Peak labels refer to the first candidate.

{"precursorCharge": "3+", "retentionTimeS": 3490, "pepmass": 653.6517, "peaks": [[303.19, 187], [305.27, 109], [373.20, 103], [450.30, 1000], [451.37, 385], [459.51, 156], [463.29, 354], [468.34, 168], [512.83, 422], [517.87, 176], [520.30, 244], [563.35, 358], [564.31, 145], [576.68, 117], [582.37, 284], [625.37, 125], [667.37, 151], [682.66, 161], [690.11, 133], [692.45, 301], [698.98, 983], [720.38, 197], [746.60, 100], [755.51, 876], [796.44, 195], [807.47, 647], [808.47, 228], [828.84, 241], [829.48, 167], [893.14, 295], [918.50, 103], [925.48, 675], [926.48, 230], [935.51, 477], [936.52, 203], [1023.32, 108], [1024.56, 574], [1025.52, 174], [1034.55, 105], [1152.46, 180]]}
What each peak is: y2+ +QR = 303.19, y3+ +F = 450.30, y4+ +L = 563.35, y5+ +E = 692.45, y6+ +D = 807.47, y7+ +Q = 935.51, y7++ = 468.34, y8+ +V = 1034.55, y8++ = 517.87, y9++ +E = 582.37, y11++ +M(+15.99)E = 720.38, b2+ +(+304.21)-SQ = 520.30, b3+ +M(+15.99) = 667.37, b4+ +E = 796.44, b5+ +E = 925.48, b5++ = 463.29, b6+ +V = 1024.56, b6++ = 512.83, b7+ +Q = 1152.46, b7++ = 576.68, b9++ +DE = 698.98, b10++ +L = 755.51, b11++ +F = 828.84, b12++ +Q = 893.14, y7-NH3+ = 918.50, y7-H2O++ = 459.51, b8-H2O++ = 625.37, b9-H2O++ = 690.11, b10-H2O++ = 746.60, y3+ isotope = 451.37, y4+ isotope = 564.31, y6+ isotope = 808.47, b5+ isotope = 926.48, y7+ isotope = 936.52, b6+ isotope = 1025.52
Top hit: (+304.21)-SQM(+15.99)EEVQDELFQR (confidence 99%)
Molecular formula: C75[13C]7H131N22[15N]O30S
Error: -1.3 ppm
Backbone bonds with an ion: 11 of 12
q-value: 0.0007
Observed mass: 1957.933 Da
Order not shown by the fragments: S1-Q2

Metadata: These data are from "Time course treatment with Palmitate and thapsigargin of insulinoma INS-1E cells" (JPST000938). The sample was prepared from Rattus rattus. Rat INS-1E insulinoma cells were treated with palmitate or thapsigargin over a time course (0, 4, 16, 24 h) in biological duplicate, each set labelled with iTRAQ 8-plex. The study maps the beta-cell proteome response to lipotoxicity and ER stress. Recorded for this sample: material: INS-1E insulinoma cells; strain: INS-1E. The proteins had been digested by trypsin. Run on LTQ Orbitrap Velos, fragmented with CID. Fragment masses are of low resolution, good to about 0.5 m/z.